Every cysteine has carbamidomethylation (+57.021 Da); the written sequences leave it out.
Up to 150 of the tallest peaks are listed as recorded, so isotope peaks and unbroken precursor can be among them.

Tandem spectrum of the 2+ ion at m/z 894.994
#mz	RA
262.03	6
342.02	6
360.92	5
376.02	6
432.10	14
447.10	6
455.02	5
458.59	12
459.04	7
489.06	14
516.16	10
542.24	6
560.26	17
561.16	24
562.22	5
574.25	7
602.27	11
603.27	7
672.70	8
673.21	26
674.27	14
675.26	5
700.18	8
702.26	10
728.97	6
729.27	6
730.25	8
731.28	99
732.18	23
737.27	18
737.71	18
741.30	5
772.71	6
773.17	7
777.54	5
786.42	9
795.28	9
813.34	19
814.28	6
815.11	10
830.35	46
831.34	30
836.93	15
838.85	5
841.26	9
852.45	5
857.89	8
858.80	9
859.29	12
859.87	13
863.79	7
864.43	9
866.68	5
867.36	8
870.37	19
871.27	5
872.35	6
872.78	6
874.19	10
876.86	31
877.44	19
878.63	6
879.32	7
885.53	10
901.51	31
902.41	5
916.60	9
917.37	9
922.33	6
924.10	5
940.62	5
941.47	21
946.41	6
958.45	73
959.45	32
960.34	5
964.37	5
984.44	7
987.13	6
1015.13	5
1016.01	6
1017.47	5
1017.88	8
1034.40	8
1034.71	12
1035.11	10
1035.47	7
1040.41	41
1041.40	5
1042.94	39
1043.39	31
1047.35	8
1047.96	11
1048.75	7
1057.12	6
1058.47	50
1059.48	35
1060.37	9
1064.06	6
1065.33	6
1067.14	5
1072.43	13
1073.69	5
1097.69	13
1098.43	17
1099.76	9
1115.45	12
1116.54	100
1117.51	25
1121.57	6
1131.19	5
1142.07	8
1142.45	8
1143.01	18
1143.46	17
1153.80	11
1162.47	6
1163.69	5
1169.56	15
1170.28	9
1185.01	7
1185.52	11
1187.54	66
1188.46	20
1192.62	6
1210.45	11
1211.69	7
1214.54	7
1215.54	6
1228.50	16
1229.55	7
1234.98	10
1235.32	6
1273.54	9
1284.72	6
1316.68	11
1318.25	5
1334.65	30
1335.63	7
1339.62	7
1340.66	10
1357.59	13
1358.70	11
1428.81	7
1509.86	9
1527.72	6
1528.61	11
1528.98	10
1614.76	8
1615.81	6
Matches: {"ILDLFAGTGAVGLEAVSR": "confident"}
Modifications: none
Matched intensity: 50%
Neutral mass: 1787.973 Da
Order taken from the database: I1-D3
Assigned peaks:
ion	m/z
y2	262.03
y4	432.10
y5	561.16
y6	674.27
y7	731.28
y8	830.35
y9	901.51
y10	958.45
y11	1059.48
y12	1116.54
y13	1187.54
y14	1334.65
b3	342.02
b5	602.27
b6	673.21
b7	730.25
b8	831.34
b11	1058.47
b12	1115.45
b13	1228.50
b14	1357.59
b15	1428.81
b16	1527.72
b17	1614.76
y13-H2O	1169.56
b9-H2O	870.37
b11-H2O	1040.41
b14-H2O	1339.62
a5	574.25
a7	702.26
b8-H2O or y8-NH3	813.34
b10-H2O or y10-NH3	941.47
y5 isotope	562.22
y6 isotope	675.26
y7 isotope	732.18
b9-H2O isotope	871.27
y9 isotope	902.41
y11 isotope	1060.37
y12 isotope	1117.51
y13 isotope	1188.46
b13 isotope	1229.55
y14 isotope	1335.63
b14 isotope	1358.70
b17 isotope	1615.81

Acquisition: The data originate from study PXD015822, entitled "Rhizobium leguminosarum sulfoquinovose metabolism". The sample is from Rhizobium cf. leguminosarum. Experimental condition: material: whole cell lysate; treatment: sulfoquinovose. Enzymatic digestion was performed using trypsin. How were the spectra acquired? On LTQ Orbitrap Elite, using CID. MS2 resolution: low (0.5 m/z tolerance).